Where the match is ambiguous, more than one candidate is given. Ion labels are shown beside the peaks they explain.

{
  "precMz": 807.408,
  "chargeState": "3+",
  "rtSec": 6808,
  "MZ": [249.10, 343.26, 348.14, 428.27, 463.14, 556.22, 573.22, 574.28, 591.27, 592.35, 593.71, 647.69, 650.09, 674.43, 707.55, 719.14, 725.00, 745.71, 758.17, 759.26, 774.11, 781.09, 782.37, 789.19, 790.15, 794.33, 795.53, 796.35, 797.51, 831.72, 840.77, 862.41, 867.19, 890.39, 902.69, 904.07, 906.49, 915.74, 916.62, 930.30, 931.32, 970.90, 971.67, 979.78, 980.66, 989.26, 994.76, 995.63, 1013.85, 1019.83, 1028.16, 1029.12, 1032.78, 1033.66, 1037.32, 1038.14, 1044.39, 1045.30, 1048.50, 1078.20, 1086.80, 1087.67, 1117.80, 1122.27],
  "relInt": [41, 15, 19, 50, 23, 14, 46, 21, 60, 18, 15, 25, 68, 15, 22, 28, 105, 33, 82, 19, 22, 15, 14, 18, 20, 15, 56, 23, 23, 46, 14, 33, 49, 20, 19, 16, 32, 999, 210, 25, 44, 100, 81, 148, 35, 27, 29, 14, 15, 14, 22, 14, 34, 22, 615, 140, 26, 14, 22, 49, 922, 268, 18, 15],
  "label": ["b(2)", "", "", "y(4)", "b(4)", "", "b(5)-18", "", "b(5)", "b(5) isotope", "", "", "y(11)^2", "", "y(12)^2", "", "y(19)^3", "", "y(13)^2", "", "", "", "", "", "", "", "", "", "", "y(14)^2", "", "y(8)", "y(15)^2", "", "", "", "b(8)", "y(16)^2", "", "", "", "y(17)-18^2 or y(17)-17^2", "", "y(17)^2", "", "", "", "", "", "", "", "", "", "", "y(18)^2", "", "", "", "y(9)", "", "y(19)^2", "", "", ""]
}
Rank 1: TFVDQPAFTDLHWGMFVPAIK (high, 99%)
Modified residues: none
Theoretical neutral mass: 2419.2035 Da
Intensity explained: 69%
Bond coverage: 12 of 20
Species: Pisum sativum
Order taken from the database: T1-F2, L11-H12, G14-V17, P18-K21

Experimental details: Species sampled: Lathyrus oleraceus. Sample details: strain: k-3358 (low responsive); material: root; treatment: non-inoculated control; time: 4 weeks growth; medium: non-sterile soil. Peptides were produced with trypsin as the protease. Spectra were acquired by CID fragmentation; the instrument was LTQ Orbitrap. Expect fragment mass errors of up to 0.5 m/z.